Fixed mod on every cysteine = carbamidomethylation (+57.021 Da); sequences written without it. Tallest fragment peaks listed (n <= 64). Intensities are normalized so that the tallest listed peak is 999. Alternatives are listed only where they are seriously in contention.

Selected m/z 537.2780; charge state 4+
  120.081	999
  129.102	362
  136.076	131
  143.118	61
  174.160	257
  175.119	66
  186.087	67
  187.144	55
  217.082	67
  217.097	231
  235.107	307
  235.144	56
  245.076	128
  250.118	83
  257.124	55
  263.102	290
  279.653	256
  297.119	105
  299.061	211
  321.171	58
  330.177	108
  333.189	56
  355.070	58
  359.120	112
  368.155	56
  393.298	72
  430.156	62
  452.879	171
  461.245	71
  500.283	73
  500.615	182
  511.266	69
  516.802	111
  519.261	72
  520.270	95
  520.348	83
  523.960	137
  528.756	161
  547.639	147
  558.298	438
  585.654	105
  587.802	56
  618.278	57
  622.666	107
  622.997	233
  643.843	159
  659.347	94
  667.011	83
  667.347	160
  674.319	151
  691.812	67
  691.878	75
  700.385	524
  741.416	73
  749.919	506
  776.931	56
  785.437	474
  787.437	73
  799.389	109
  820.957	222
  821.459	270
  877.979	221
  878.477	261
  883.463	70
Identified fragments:
* 120.081 = imm. F
* 175.119 = y1
* 186.087 = int. NA
* 217.082 = int. DE-CO
* 235.107 = a2
* 245.076 = int. DE
* 257.124 = int. NAA
* 263.102 = b2
* 279.653 = y5 2+
* 321.171 = y6-H2O 2+
* 330.177 = y6 2+
* 333.189 = y3
* 359.120 = int. DEN
* 430.156 = int. DENA
* 461.245 = y4
* 500.283 = y13 3+
* 523.960 = y14 3+
* 547.639 = y15 3+
* 558.298 = y5
* 585.654 = y16 3+
* 643.843 = y11 2+
* 659.347 = y6
* 667.011 = y18 3+
* 667.347 = y18 3+ isotope
* 691.878 = y12-NH3 2+
* 700.385 = y12 2+
* 749.919 = y13 2+
* 776.931 = y14-NH3 2+
* 785.437 = y14 2+
* 787.437 = y7
* 820.957 = y15 2+
* 821.459 = y15 2+ isotope
* 877.979 = y16 2+
* 878.477 = y16 2+ isotope
Sequence: FDENAAVIIRDDKTPQGTR, secure, 99%
Modified residues: none | Chemical formula: C91H148N28O32 | Theoretical neutral mass: 2145.0814 Da | Share of listed intensity explained: 65% | Order not fixed by the main ion series: I9-D12, G17-T18

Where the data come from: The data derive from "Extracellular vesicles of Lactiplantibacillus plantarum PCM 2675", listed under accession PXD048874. Proteins carried in extracellular vesicles of the probiotic Lactiplantibacillus plantarum PCM 2675 were identified by shotgun proteomics. Vesicles were isolated from cells grown on MRS agar, and two biological replicates were analysed; there is no comparison group in this dataset. Sample details: organism: Lactiplantibacillus plantarum; strain: PCM 2675; material: extracellular vesicles; medium: MRS agar. Digestion of the proteins employed trypsin. The instrument in this experiment was Q Exactive HF.